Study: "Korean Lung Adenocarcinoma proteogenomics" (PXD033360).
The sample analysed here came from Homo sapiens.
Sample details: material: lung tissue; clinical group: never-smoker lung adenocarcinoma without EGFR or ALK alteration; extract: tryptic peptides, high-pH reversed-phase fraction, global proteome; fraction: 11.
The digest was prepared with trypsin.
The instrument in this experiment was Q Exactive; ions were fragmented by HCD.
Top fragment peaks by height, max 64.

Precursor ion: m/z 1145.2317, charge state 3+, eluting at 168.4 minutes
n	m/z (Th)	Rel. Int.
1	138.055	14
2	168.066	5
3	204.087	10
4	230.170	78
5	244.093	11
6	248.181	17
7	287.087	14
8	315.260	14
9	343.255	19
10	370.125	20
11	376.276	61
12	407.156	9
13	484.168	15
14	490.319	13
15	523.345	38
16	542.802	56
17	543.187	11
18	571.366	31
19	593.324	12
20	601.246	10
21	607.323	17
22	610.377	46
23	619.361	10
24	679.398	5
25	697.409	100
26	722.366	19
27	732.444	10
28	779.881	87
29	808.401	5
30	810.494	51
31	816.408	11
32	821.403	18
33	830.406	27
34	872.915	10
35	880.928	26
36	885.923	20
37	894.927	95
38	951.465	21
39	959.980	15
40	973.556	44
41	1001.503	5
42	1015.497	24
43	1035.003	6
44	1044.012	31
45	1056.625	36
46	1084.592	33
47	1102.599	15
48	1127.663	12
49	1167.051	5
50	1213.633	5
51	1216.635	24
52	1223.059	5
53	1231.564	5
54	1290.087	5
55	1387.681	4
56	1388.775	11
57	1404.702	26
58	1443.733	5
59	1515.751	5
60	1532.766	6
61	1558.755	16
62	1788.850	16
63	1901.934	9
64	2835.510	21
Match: [TMT6plex]-LLDRNQDETEDTELQGMNEYLSSFK[TMT6plex]
ID confidence: almost certain, 99%
Formula: C141[13C]8H235N35[15N]2O53S
Precursor mass error: -0.8 ppm
Bond coverage: 19 of 24
Neutral mass: 3432.673 Da
Order not fixed by the main ion series: L2-D3, R4-D7, T9-E10
Matched peaks: 376.276 = y1+, 523.345 = y2+, 610.377 = y3+, 697.409 = y4+, 810.494 = y5+, 973.556 = y6+, 1102.599 = y7+, 1216.635 = y8+, 1404.702 = y10+, 1532.766 = y11+, 343.255 = b1+, 571.366 = b3+, 1084.592 = b7+, 542.802 = b7++, 1213.633 = b8+, 607.323 = b8++, 1443.733 = b10+, 722.366 = b10++, 1558.755 = b11+, 779.881 = b11++, 830.406 = b12++, 1788.850 = b13+, 894.927 = b13++, 1901.934 = b14+, 951.465 = b14++, 1015.497 = b15++, 1044.012 = b16++, 679.398 = y4-H2O+, 1387.681 = y10-NH3+, 821.403 = b12-H2O++, 885.923 = b13-H2O++, 1035.003 = b16-H2O++, 315.260 = a1+, 244.093 = internal QD, 407.156 = internal NEY, 230.170 = cleaved tag